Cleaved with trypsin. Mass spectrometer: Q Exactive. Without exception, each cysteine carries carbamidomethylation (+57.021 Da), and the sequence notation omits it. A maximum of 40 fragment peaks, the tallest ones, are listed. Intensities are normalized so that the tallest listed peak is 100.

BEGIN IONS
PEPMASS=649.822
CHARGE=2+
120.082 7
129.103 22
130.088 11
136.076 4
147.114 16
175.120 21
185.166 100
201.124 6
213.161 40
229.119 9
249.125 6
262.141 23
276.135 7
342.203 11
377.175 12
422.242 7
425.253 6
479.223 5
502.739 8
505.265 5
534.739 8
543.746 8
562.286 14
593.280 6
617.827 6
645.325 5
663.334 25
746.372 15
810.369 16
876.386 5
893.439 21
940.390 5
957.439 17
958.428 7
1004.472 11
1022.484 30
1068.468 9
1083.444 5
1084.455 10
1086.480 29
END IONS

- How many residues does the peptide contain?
  11 residues long.

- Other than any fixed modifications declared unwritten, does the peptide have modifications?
  Reportable modification: yes; oxidation on M5.

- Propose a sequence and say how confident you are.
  {"LVEFM(+15.99)TGKDDK": "99%"}

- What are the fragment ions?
  147.114 (y1) | 262.141 (y2) | 505.265 (y4) | 562.286 (y5) | 663.334 (y6) | 810.369 (y7) | 957.439 (y8) | 479.223 (y8++) | 1086.480 (y9) | 543.746 (y9++) | 593.280 (y10++) | 213.161 (b2) | 342.203 (b3) | 129.103 (y1-H2O) | 130.088 (y1-NH3) | 645.325 (y6-H2O) | 746.372 (y7-CH4SO) | 893.439 (y8-CH4SO) | 1022.484 (y9-CH4SO) | 1068.468 (y9-H2O) | 534.739 (y9-H2O++) | 185.166 (a2) | 201.124 (int(VE-CO)) | 229.119 (int(VE)) | 120.082 (Imm-F)

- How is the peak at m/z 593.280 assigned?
  m/z 593.280 corresponds to y10++, i.e. the last 10 residues (VEFMTGKDDK), charge 2+.